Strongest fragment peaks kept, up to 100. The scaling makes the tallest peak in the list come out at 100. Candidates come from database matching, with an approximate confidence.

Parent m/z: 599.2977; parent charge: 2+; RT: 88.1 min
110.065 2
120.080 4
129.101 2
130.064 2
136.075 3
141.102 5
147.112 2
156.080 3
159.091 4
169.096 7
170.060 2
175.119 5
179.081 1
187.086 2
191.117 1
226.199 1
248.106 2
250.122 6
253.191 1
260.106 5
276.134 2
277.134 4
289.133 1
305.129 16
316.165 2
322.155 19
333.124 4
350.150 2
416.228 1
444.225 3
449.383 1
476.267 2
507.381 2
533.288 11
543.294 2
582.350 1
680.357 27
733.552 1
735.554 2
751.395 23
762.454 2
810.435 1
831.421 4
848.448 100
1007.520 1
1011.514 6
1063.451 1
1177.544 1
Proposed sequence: WYPAFGAVMR
Chance of being right: 0.99
Elemental formula: C58H80N14O12S; Monoisotopic mass: 1196.5801 Da; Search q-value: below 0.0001; Protein match: Uncharacterized protein (g.16020, A0A1B6GHE6); Location: 290-299; Precursor neutral mass: 1196.581 Da
Peak assignments:
* 848.448 = y8
* 680.357 = y6
* 751.395 = y7
* 322.155 = a2
* 533.288 = y5
* 169.096 = int. PA
* 1011.514 = y9
* 141.102 = int. PA-CO
* 175.119 = y1
* 120.080 = immonium F
* 159.091 = immonium W
* 831.421 = y8-NH3
* 136.075 = immonium Y
* 444.225 = int. PAFGA
* 543.294 = int. PAFGAV
* 350.150 = b2
* 316.165 = int. PAF
* 276.134 = int. AFG
* 476.267 = y4
* 289.133 = y2-NH3

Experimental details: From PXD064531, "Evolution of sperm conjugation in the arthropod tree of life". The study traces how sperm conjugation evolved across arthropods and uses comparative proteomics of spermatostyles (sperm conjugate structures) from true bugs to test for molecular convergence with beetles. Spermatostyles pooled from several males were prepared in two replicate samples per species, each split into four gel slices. Sample conditions: organism: Cuerna striata; material: spermatostyles (pooled from several males); extract: SDS-PAGE gel slice, in-gel tryptic digest; fraction: gel slice 2. For digestion, trypsin was used. MS used: Orbitrap Fusion Lumos.